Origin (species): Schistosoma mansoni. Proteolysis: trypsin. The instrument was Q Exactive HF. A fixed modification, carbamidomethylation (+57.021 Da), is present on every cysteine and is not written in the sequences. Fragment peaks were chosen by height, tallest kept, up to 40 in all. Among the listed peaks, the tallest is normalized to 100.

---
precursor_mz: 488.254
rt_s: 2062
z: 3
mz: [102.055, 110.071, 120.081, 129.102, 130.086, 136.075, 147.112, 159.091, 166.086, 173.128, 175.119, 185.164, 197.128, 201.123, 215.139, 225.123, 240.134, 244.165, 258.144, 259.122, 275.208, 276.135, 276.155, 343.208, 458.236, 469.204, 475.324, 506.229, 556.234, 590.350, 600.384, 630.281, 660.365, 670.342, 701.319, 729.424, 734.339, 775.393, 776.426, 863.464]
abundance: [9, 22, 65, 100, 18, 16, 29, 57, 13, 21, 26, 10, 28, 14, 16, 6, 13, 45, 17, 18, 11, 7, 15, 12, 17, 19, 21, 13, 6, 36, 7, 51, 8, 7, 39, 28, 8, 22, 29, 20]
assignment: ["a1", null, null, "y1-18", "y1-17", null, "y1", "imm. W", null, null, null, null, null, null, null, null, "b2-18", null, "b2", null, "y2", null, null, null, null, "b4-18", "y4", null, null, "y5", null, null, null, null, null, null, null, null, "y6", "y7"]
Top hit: EKNDLSWDSIKK
P(correct): 99%
Calculated monoisotopic mass: 1461.7464 Da; Explained intensity: 41%; Cleavages seen: 7 of 11; Neutral mass: 1461.740 Da; Residues the ladder does not order: E1-K2, N3-L5, S9-I10